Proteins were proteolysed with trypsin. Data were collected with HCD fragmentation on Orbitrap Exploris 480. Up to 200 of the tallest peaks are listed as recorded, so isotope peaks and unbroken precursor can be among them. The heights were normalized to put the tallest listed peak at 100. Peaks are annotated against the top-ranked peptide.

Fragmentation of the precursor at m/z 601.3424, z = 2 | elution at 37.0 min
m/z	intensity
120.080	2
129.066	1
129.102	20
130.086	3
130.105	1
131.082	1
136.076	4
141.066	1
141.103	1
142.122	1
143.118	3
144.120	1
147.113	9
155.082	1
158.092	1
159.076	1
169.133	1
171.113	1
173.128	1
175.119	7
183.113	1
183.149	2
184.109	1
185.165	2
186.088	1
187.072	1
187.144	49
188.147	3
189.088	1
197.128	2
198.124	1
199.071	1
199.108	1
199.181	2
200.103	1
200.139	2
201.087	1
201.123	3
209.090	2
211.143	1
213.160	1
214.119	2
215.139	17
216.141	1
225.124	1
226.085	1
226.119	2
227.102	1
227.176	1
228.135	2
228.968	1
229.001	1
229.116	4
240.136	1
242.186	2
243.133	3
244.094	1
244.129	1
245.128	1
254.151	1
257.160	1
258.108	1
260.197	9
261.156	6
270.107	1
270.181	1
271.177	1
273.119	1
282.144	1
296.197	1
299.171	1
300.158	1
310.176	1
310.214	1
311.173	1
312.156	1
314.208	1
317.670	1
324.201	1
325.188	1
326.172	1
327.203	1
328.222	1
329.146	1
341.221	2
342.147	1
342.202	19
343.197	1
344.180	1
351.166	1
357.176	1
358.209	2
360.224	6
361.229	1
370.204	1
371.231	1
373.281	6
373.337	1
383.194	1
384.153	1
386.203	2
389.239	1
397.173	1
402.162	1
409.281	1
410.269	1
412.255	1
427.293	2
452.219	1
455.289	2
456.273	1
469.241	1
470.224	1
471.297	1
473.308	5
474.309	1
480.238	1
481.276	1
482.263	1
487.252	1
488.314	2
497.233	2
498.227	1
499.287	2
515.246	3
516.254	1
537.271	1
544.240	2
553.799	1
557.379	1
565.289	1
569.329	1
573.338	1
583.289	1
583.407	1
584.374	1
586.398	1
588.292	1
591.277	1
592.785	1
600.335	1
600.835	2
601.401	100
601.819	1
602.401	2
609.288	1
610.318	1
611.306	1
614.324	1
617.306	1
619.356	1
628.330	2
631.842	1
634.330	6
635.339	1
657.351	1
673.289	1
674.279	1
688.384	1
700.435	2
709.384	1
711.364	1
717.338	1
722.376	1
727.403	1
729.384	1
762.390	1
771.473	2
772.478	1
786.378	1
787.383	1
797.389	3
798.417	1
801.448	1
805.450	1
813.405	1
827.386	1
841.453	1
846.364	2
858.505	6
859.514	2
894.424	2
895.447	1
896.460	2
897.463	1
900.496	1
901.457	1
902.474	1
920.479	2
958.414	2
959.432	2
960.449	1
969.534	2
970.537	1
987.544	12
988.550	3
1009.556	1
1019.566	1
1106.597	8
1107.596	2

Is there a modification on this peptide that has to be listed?
None.

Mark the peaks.
- y1-H2O+, 129.102
- y1-NH3+, 130.086
- y1-H2O+ 13C, 130.105
- internal SA-CO, 131.082
- internal SA-H2O, 141.066
- y1+, 147.113
- internal AN-CO, 158.092
- internal SA, 159.076
- internal IV-CO, 185.165
- internal AN, 186.088
- a2+, 187.144
- a2+ 13C, 188.147
- b2-H2O+, 197.128
- internal II-CO, 199.181
- internal NI-CO, 200.139
- internal IV, 213.160
- internal VN, 214.119
- b2+, 215.139
- b2+ 13C, 216.141
- internal LE-H2O, 225.124
- internal II, 227.176
- internal NI, 228.135
- internal LE, 243.133
- y2-NH3+, 244.129
- y2+, 261.156
- internal SAN, 273.119
- internal ANI, 299.171
- b3-H2O+, 326.172
- internal IVN, 327.203
- internal NII, 341.221
- y3-NH3+, 343.197
- b3+, 344.180
- y3+, 360.224
- y3+ 13C, 361.229
- internal SANI, 386.203
- internal ESAN, 402.162
- internal ANII, 412.255
- y4+, 473.308
- y4+ 13C, 474.309
- y5+, 586.398
- y6+, 700.435
- b7-H2O+, 711.364
- b7+, 729.384
- y7+, 771.473
- y7+ 13C, 772.478
- y8+, 858.505
- y8+ 13C, 859.514
- y9-H2O+, 969.534
- y9-H2O+ 13C, 970.537
- y9+, 987.544
- y9+ 13C, 988.550

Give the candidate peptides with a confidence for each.
TLESANIIVNK
Chance of being right: 0.99
Lower-ranked matches: -

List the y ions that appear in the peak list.
y1, y2, y3, y4, y5, y6, y7, y8 and y9.